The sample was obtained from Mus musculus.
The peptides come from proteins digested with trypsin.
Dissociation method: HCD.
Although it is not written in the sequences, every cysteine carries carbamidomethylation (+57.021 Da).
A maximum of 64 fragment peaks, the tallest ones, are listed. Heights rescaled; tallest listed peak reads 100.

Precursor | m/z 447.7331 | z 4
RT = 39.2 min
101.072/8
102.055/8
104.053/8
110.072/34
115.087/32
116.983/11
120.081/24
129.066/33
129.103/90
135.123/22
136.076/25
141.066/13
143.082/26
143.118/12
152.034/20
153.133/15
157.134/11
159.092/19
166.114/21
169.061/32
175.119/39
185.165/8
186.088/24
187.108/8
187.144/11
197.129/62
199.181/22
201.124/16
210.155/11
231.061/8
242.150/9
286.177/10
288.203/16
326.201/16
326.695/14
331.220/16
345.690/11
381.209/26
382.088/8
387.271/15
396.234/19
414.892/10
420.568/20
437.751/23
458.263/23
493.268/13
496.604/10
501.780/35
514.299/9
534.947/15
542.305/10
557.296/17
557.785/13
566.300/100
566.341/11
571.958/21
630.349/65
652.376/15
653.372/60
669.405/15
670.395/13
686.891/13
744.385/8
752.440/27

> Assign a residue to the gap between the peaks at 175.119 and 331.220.
The step is 156.101; arginine (R) has residue mass 156.101 and matches it.

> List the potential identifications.
GQDDLKEQLAMVERR (confidence 0.99)

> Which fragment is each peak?
y1: 175.12
y2: 331.22
y2++: 166.11
y5++: 345.69
y6++: 381.21
y7++: 437.75
y8++: 501.78
y9++: 566.30
y10++: 630.35
y10+++: 420.57
y11++: 686.89
y11+++: 458.26
y12+++: 496.60
y13+++: 534.95
b2: 186.09
y4-NH3: 542.31
y6-NH3: 744.39
y8-NH3++: 493.27
y9-H2O++: 557.30
y9-NH3++: 557.79
b2-NH3: 169.06
immonium Q: 101.07
immonium E: 102.06
immonium M: 104.05